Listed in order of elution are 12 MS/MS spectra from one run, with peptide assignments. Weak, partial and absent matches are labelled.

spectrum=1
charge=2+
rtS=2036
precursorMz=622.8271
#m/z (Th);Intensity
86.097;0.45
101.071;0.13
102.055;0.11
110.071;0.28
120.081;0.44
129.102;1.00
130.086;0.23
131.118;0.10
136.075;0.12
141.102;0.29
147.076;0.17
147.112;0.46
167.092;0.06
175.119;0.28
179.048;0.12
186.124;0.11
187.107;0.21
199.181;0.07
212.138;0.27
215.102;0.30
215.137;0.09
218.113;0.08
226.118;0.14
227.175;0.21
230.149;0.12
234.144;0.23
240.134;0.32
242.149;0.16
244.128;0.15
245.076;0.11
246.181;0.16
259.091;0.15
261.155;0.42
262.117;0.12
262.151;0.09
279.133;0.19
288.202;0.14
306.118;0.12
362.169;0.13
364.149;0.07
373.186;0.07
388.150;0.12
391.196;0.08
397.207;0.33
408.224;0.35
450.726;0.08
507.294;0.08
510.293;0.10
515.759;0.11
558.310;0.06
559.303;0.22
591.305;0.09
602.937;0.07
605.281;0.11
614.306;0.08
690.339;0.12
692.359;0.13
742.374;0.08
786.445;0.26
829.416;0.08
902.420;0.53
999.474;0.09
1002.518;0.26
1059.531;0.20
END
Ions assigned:
mz,ion
147.112,y1 +K
246.181,y2 +V
1002.518,y8
1059.531,y9 +G
742.374,b6
999.474,b8 +QE
129.102,y1-18
130.086,y1-17
226.118,b2-17
614.306,p-17^2+
86.097,Imm-L/I
101.071,Imm-Q
102.055,Imm-E
Match: K[+57.0215]GEQELQEVK
Posterior probability: 0.70
Competing matches: [+57.0215]-KGEQELQEVK, 0.15

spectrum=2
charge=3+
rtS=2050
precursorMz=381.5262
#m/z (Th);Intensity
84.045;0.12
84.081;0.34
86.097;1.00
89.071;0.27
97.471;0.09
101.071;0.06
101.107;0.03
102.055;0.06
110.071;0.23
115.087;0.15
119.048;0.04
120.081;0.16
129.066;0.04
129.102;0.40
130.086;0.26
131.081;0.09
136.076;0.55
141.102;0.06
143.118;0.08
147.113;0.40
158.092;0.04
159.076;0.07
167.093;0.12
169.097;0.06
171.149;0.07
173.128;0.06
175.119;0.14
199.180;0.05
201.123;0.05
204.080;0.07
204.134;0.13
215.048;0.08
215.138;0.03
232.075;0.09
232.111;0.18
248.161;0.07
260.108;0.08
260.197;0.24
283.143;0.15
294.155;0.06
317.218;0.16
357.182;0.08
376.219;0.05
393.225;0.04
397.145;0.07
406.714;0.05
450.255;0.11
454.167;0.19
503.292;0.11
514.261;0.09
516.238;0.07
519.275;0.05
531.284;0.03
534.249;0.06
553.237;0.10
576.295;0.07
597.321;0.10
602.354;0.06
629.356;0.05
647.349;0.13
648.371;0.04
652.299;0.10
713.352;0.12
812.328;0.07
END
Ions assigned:
mz,ion
147.113,y1 +K
260.197,y2 +L
519.275,y4 +SD[+57.0215]
576.295,y5 +G
713.352,y6 +H
357.182,y6^2+
406.714,y7^2+ +V
232.075,b2 +AC[+57.0215]
129.102,y1-18
130.086,y1-17
204.080,a2
294.155,internal VHG
393.225,internal VVHG
454.167,internal HGSD[+57.0215]
84.081,Imm-K-17
86.097,Imm-L/I
101.107,Imm-K
110.071,Imm-H
Match: AC[+57.0215]VVHGSD[+57.0215]LK
Posterior probability: 0.40
Competing matches: AC[+57.0215]VVH[+57.0215]GSDLK, 0.35; another sequence or form, 0.25

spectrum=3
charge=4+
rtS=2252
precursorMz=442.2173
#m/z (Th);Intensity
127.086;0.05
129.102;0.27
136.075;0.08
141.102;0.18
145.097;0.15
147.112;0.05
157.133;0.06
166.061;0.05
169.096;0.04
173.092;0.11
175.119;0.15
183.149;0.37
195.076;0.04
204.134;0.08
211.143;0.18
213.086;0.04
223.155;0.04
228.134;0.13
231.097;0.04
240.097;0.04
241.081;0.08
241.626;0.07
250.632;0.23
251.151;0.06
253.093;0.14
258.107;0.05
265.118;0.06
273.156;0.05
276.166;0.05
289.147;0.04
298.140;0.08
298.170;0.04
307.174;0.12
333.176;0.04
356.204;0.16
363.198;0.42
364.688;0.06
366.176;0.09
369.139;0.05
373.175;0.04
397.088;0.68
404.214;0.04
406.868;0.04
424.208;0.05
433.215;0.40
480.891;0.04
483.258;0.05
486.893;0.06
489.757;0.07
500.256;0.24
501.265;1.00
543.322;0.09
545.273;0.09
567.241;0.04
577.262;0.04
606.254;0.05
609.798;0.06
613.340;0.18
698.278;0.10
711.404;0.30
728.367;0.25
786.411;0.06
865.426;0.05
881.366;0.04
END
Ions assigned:
mz,ion
175.119,y1 +R
276.166,y2 +T
363.198,y3 +S
500.256,y4 +H
250.632,y4^2+
613.340,y5 +I
307.174,y5^2+
728.367,y6 +D
364.688,y6^2+
865.426,y7 +H
433.215,y7^2+
289.147,y7^3+
489.757,y8^2+ +L
273.156,b2 +[+57.0215]-SK
577.262,b9^2+
241.626,y4-18^2+
298.170,y5-18^2+
424.208,y7-18^2+
545.273,y9-18^2+
609.798,y10-17^2+
366.176,internal LHD
Match: [+57.0215]-SKEEQELHDIHSTR
Posterior probability: 0.50
Competing matches: SK[+57.0215]EEQELHDIHSTR, 0.20; another sequence or form, 0.30

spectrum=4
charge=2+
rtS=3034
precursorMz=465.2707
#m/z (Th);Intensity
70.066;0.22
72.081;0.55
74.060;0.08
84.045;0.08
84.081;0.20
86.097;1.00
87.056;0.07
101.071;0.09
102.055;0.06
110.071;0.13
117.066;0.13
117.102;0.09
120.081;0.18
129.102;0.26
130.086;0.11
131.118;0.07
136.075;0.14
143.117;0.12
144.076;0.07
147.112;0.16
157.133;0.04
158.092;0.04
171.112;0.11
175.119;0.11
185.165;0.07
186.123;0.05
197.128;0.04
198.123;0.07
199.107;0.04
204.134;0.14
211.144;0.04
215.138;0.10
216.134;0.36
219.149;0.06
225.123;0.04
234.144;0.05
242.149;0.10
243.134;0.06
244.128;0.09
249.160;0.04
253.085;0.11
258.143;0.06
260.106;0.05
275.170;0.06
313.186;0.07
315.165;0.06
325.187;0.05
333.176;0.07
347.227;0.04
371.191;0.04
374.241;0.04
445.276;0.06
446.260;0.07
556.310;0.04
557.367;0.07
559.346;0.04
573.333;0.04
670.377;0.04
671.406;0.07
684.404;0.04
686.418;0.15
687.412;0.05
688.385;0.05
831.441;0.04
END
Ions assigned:
mz,ion
147.112,y1 +K
204.134,y2 +G
333.176,y3 +E
446.260,y4 +I
559.346,y5 +I
688.385,y6 +Q[+0.9840]
242.149,b2 +IQ
371.191,b3 +Q[+0.9840]
129.102,y1-18
130.086,y1-17
186.123,y2-18
315.165,y3-18
670.377,y6-18
225.123,b2-17
84.045,Imm-E-18
84.081,Imm-K-17
86.097,Imm-L/I
101.071,Imm-Q
102.055,Imm-E
Match: IQQ[+0.9840]IIEGK
Posterior probability: 0.70
Competing matches: IQ[+0.9840]QIIEGK, 0.25

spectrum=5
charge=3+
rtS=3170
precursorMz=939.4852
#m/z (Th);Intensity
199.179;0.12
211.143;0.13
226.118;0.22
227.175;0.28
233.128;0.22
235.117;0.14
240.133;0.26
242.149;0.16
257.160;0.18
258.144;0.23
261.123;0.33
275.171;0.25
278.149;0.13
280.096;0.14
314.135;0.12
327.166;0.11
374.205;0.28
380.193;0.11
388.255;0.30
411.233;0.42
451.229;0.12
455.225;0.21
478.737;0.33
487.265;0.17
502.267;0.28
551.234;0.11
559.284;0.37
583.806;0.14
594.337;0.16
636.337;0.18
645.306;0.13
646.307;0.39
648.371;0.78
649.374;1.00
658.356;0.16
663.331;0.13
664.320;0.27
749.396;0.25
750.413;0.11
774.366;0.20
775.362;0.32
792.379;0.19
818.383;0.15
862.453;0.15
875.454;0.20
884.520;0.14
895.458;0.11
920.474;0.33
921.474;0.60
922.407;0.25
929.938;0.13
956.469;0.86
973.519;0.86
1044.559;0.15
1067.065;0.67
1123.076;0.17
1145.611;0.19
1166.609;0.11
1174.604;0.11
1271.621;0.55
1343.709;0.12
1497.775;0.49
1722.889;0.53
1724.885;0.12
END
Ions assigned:
mz,ion
594.337,y6
973.519,y10
487.265,y10^2+
1044.559,y11 +A
1145.611,y12 +T
1343.709,y14 +PT
1497.775,y16 +PG
749.396,y16^2+
1722.889,y18 +PQ
1067.065,y22^2+
1174.604,y24^2+ +SQ
920.474,y29^3+
327.166,b4
380.193,b5-18
451.229,b6-18
226.118,internal PAG
240.133,internal APA
411.233,internal K[+57.0215]PQ
455.225,internal PAASQ
Match: GTAPAASQPAGK[+57.0215]PQPGPTTAPGPQPAGPPR
Posterior probability: 0.35
Competing matches: another sequence or form, 0.65

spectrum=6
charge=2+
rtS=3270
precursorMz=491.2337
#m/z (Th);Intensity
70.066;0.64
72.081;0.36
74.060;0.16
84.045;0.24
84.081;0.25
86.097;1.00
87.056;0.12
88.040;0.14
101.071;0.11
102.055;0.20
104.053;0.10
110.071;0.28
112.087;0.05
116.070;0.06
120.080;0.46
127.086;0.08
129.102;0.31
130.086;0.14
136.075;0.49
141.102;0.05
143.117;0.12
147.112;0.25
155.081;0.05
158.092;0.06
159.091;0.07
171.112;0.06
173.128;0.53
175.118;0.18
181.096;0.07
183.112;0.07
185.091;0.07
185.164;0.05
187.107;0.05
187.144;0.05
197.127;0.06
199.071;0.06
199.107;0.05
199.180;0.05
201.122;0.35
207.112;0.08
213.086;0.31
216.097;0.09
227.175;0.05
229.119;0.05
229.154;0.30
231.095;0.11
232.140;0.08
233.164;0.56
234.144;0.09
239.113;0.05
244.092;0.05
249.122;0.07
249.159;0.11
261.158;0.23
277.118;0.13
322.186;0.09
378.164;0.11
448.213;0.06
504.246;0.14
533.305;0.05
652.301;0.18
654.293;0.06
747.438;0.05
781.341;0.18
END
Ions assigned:
mz,ion
175.118,y1 +R
232.140,y2 +G
448.213,y4 +SE
652.301,y6 +GF
781.341,y7 +E
201.122,b2 +SL
158.092,y1-17
216.097,y4-17^2+
183.112,b2-18
173.128,a2
84.045,Imm-E-18
86.097,Imm-L/I
102.055,Imm-E
112.087,Imm-R-17
120.080,Imm-F
Match: SLEGFSEGR
Posterior probability: 0.75
Competing matches: another sequence or form, 0.25

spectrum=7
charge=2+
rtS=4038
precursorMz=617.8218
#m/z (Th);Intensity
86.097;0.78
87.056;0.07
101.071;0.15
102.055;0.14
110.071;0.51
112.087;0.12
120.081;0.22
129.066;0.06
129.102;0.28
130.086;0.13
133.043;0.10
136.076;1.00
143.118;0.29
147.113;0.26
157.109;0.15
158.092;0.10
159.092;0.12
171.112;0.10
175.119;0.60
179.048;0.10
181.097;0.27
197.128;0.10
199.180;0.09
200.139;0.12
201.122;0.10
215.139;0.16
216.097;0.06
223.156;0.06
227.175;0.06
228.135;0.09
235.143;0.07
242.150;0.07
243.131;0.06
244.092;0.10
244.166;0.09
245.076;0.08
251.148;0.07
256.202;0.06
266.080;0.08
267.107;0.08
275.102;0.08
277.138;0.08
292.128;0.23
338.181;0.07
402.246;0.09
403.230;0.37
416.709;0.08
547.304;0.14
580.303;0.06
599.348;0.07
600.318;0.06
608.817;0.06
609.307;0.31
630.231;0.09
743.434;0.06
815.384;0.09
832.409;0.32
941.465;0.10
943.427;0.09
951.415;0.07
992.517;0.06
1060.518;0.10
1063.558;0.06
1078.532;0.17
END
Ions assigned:
mz,ion
175.119,y1 +R
403.230,y3 +VQ[+0.9840]
941.465,y7
1078.532,y8 +H
832.409,b6
416.709,b6^2+
1060.518,b8 +VQ[+0.9840]
157.109,y1-18
158.092,y1-17
277.138,b2-17
815.384,b6-17
608.817,p-18^2+
609.307,p-17^2+
86.097,Imm-L/I
110.071,Imm-H
112.087,Imm-R-17
120.081,Imm-F
136.076,Imm-Y
Match: RHYLFDVQ[+0.9840]R
Posterior probability: 0.95
Bonds covered: 4 of 8; Stretches of unproven order: Y3-D6, V7-Q8

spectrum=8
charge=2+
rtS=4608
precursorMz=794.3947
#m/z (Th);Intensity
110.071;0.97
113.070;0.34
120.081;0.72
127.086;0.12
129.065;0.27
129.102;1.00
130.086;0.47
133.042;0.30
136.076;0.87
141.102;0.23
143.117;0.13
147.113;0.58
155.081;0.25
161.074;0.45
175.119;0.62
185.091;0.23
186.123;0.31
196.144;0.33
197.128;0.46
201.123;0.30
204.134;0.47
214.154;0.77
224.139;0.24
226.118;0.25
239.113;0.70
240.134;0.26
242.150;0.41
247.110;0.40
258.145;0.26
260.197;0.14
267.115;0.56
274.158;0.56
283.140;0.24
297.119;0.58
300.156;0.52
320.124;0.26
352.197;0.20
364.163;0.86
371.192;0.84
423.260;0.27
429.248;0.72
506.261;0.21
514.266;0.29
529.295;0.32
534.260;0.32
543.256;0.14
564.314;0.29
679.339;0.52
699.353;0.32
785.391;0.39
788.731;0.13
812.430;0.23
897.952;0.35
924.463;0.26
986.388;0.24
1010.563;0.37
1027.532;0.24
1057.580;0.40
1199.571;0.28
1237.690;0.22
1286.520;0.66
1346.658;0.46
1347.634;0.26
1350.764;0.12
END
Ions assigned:
mz,ion
147.113,y1 +K
204.134,y2 +G
364.163,y3 +C[+57.0215]
679.339,y6 +TTI
1027.532,y8 +YK[+57.0215]
514.266,y8^2+
1199.571,y10 +GD
242.150,b2 +QI
129.102,y1-18
130.086,y1-17
186.123,y2-18
224.139,b2-18
543.256,b5-18
214.154,a2
785.391,p-18^2+
320.124,internal FGD
120.081,Imm-F
133.042,Imm-C(cam)
136.076,Imm-Y
Match: QIFGDYK[+57.0215]TTIC[+57.0215]GK
Posterior probability: 0.70
Competing matches: another sequence or form, 0.30

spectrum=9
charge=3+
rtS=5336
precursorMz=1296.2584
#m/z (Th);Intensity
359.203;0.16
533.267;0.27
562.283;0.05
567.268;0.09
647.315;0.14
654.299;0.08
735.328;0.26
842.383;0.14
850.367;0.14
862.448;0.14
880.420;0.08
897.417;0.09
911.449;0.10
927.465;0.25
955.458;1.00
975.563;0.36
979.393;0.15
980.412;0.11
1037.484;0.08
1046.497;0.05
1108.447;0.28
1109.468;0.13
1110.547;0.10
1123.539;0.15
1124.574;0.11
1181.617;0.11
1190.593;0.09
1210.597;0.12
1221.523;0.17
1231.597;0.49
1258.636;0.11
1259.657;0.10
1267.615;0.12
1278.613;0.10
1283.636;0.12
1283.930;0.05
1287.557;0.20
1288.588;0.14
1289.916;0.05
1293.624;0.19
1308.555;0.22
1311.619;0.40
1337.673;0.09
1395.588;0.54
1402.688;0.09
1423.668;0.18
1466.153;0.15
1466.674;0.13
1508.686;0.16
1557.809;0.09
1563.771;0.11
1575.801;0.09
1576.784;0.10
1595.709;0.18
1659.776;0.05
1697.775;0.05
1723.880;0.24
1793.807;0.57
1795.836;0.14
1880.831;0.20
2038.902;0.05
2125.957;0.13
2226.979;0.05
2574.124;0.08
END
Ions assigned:
mz,ion
359.203,y3 +PSR
533.267,y5 +SS
735.328,y7 +SD
850.367,y8 +D
979.393,y9 +E
1108.447,y10 +E
1221.523,y11 +L
1308.555,y12 +S
1395.588,y13 +S
1508.686,y14 +L
1595.709,y15 +S
1793.807,y17 +PT
897.417,y17^2+
1880.831,y18 +S
2038.902,y20 +GT
2125.957,y21 +S
2226.979,y22 +T
2574.124,y25 +PSY
1287.557,y25^2+
1659.776,y33^2+
567.268,b5
654.299,b6 +S
842.383,b8 +ST
955.458,b9 +L
1123.539,b11 +PA
562.283,b11^2+
1210.597,b12 +S
1311.619,b13 +T
880.420,b17^2+
1046.497,b21^2+
1293.624,b13-18
647.315,b13-18^2+
1037.484,b21-18^2+
927.465,a9
1283.636,a13
1289.916,p-17^3+
Match: SRGEHSSTLPASTPSYTSGTSPTSLSSLEEDSDSSPSR with an M+2 precursor
Posterior probability: 0.99
Bonds covered: 23 of 37; Stretches of unproven order: S1-H5, S7-T8, P10-A11, P14-Y16, G19-T20, P22-T23, S32-D33, P36-R38

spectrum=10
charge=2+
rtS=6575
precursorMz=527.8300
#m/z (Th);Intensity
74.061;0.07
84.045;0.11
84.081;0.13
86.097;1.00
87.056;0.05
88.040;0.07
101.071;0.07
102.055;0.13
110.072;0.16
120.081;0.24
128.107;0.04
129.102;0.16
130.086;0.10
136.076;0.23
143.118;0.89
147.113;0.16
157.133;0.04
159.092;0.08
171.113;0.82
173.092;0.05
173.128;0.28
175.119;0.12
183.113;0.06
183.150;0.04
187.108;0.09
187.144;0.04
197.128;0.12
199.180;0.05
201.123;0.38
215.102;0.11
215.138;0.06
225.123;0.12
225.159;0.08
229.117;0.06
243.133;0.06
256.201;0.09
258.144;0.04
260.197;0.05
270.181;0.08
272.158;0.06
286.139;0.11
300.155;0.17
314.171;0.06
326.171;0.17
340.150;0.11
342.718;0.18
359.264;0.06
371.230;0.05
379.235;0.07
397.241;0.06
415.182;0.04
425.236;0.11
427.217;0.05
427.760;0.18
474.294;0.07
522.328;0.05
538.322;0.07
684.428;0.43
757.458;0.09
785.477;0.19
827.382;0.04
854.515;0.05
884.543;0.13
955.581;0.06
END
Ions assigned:
mz,ion
147.113,y1 +K
260.197,y2 +L
359.264,y3 +V
474.294,y4 +D
684.428,y6 +PL
342.718,y6^2+
785.477,y7 +T
884.543,y8 +V
955.581,y9 +A
171.113,b2 +VA
270.181,b3 +V
371.230,b4 +T
129.102,y1-18
130.086,y1-17
143.118,a2
173.128,internal VT-28
183.113,internal VT-18
187.108,internal DV-28
201.123,internal VT
215.102,internal DV
229.117,internal LD
272.158,internal AVT
326.171,internal PLD
425.236,internal PLDV
427.217,internal TPLD
538.322,internal PLDVL
74.061,Imm-T
84.081,Imm-K-17
86.097,Imm-L/I
88.040,Imm-D
Match: VAVTPLDVLK
Posterior probability: 0.99
Bonds covered: 8 of 9; Peptide ends: one end was not made by the enzyme; Stretches of unproven order: P5-L6

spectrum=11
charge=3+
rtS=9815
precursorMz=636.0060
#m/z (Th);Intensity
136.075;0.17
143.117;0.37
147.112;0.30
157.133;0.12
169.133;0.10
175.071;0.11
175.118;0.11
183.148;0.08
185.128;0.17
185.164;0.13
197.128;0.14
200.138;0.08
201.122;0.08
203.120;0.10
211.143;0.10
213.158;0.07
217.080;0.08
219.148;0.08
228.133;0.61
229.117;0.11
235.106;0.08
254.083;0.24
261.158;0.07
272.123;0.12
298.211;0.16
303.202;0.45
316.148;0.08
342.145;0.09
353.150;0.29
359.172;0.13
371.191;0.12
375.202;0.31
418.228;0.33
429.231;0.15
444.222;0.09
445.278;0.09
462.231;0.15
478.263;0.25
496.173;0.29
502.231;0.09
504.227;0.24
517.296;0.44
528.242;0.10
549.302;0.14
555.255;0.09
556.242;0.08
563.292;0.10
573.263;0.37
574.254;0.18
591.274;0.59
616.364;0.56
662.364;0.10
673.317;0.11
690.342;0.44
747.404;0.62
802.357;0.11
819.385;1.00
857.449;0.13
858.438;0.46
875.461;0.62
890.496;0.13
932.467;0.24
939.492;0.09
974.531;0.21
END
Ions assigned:
mz,ion
147.112,y1 +K
303.202,y3 +GV
418.228,y4 +D
517.296,y5 +V
616.364,y6 +V
747.404,y7 +M
875.461,y8 +Q
974.531,y9 +V
228.133,b2 +[+57.0215]-LG
375.202,b3 +F
462.231,b4 +S
591.274,b5 +E
690.342,b6 +V
819.385,b7 +E
932.467,b8 +L
857.449,y8-18
858.438,y8-17
429.231,y8-18^2+
444.222,b4-18
573.263,b5-18
143.117,a1
200.138,a2
185.164,internal LV-28
201.122,internal EV-28
213.158,internal LV
217.080,internal SE
229.117,internal EV
235.106,internal FS
272.123,internal VDG
316.148,internal SEV
359.172,internal VQM
371.191,internal VVDG
Match: [+57.0215]-LGFSEVELVQMVVDGVK
Posterior probability: 0.75
Competing matches: another sequence or form, 0.25

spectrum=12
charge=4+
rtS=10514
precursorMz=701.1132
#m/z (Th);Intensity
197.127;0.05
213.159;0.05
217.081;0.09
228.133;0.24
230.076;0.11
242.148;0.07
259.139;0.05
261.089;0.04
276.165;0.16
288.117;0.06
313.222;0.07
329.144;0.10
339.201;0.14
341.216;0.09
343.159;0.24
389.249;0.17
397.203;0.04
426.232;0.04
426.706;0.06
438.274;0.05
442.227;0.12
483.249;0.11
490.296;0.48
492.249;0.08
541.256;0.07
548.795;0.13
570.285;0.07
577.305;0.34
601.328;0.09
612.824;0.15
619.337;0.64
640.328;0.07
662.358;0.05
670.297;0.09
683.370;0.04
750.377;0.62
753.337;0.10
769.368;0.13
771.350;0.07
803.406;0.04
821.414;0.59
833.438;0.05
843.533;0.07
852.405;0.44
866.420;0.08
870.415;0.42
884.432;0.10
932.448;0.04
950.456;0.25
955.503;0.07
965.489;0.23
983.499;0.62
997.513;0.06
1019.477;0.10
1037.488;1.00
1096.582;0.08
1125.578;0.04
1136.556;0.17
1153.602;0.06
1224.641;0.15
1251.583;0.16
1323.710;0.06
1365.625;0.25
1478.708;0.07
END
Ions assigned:
mz,ion
276.165,y2 +TR
389.249,y3 +L
490.296,y4 +T
619.337,y5 +E
750.377,y6 +M
821.414,y7 +A
950.456,y8 +E
1037.488,y9 +S
1136.556,y10 +V
197.127,b2 +VP
640.328,b6
769.368,b7 +E
870.415,b8 +T
983.499,b9 +L
1096.582,b10 +L
1153.602,b11 +G
1224.641,b12 +A
1323.710,b13 +V
259.139,y2-17
601.328,y5-18
803.406,y7-18
932.448,y8-18
1019.477,y9-18
852.405,b8-18
965.489,b9-18
955.503,a9
213.159,internal VI
217.081,internal SE
228.133,internal IN
242.148,internal IQ
261.089,internal ME
288.117,internal SEA
339.201,internal PIQ
341.216,internal LGAV
426.232,internal PIQS
541.256,internal PIQSN[+0.9840]
670.297,internal PIQSN[+0.9840]E
Match: VPIQSN[+0.9840]ETLLGAVINNVSEAMETLTR with an M+1 precursor
Posterior probability: 0.80
Competing matches: VPIQ[+0.9840]SNETLLGAVINNVSEAMETLTR with an M+1 precursor, 0.10

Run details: Material from Mus musculus was analysed. Recorded for this sample: genotype: wild type. The peptides come from proteins digested with trypsin. Tandem mass spectra were obtained on Q Exactive Plus by means of HCD fragmentation.